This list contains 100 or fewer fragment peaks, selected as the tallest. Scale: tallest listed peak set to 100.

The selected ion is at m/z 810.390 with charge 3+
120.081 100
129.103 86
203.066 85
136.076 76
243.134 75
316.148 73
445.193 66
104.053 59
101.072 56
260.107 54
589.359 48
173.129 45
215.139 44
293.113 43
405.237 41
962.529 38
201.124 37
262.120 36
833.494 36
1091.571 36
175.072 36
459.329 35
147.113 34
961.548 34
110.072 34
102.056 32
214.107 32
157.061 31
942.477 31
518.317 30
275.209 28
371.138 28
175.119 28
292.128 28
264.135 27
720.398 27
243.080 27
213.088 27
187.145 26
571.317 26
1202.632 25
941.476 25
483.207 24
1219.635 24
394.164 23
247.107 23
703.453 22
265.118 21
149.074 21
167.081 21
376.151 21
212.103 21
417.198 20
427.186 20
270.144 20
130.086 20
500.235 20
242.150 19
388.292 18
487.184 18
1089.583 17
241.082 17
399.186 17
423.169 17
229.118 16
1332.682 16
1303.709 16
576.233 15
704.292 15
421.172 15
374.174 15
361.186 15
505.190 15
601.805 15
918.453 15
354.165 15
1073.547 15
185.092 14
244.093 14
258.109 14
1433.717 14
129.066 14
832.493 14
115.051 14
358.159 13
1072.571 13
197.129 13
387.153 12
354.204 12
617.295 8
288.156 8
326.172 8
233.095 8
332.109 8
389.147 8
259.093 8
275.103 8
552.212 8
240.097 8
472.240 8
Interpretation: no reliable match
Observed mass: 2428.148 Da

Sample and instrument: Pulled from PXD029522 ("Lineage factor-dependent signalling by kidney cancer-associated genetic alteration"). This one is from Homo sapiens. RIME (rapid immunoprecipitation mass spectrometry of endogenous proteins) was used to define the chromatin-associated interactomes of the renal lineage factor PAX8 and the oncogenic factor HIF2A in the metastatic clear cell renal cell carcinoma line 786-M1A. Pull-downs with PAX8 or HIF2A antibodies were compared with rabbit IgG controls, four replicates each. Sample conditions: material: cells; health: clear cell renal cell carcinoma; treatment: anti-HIF2A pull-down. The protease used was trypsin. Instrument and fragmentation method: Q Exactive, HCD.